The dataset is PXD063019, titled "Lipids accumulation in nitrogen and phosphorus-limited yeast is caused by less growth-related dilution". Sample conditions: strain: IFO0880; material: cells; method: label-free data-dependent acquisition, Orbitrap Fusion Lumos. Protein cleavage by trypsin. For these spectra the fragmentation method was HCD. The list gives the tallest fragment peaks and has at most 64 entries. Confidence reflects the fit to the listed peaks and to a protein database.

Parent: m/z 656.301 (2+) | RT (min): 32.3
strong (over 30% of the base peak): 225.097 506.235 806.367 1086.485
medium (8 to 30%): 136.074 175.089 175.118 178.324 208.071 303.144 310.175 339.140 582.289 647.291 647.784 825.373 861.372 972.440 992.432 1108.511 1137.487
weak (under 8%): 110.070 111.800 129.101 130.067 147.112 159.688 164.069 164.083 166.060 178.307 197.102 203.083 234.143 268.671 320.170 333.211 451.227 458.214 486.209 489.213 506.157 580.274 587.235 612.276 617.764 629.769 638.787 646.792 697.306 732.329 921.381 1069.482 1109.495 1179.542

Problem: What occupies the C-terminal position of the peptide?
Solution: Arginine, R.

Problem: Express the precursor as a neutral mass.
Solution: Neutral mass: 1310.587 Da; formula: (m/z − 1.00728) × 2.

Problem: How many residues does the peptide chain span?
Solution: The peptide is 10 residues long.

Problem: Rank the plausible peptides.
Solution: YRADPEEFER (0.99)

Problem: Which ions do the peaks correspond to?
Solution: 136.074 [Y immonium] | 175.118 [y1] | 303.144 [b2-NH3] | 320.170 [b2] | 451.227 [y3] | 489.213 [b4-NH3] | 506.235 [b4] | 580.274 [y4] | 647.291 [parent-H2O(2+)] | 647.784 [parent-NH3(2+)] | 732.329 [b6] | 806.367 [y6] | 861.372 [b7] | 921.381 [y7] | 992.432 [y8] | 1109.495 [a9] | 1137.487 [b9]

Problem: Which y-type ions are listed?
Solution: y1, y3, y4, y6, y7 and y8.

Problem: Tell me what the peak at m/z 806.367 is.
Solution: m/z 806.367 is due to y6, that is, the last 6 residues (PEEFER), charge 1+.

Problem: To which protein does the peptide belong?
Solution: Eukaryotic translation initiation factor 3 subunit C (NIP1, A0A511KBN6, Rhodotorula toruloides), residues 240 to 249.